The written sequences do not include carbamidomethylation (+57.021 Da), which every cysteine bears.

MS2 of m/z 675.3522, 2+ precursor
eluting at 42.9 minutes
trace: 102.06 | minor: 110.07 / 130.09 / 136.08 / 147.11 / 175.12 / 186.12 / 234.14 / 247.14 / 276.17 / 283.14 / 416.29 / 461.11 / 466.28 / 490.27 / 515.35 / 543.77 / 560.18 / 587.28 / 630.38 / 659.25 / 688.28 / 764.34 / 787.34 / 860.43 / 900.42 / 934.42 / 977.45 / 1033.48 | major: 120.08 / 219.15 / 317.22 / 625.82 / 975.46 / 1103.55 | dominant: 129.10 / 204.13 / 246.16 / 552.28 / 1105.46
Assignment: VFKDDDDVVIGK (confident)
Mods: none | Molecular formula: C60H96N14O21 | Calculated monoisotopic mass: 1348.6874 Da | Share of listed intensity explained: 69% | Bond coverage: 10 of 11 | Protein: Actin-related protein 2/3 complex subunit 2 (ARPC2, O15144) | Order not shown by the fragments: none
Fragment assignments: imm(F) (120.08), y1-H2O (129.10), y1-NH3 (130.09), y1 (147.11), y2-H2O (186.12), y2 (204.13), a2 (219.15), b2 (247.14), int. FK (276.17), y3 (317.22), y4 (416.29), b4 (490.27), y5 (515.35), y10-NH3^2 (543.77), y10^2 (552.28), b5-H2O (587.28), y11^2 (625.82), y6 (630.38), y8 (860.43), b8 (934.42), y9 (975.46), b9 (1033.48), y10 (1103.55)

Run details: This sample is of Homo sapiens origin. Recorded for this sample: material: peripheral blood mononuclear cell nuclear extract; treatment: none (nuclear proteome); extract: nuclear extract, FASP digest; method: label-free, SAX fractionation; fraction: SAX pH 4. Fragmentation was carried out by HCD.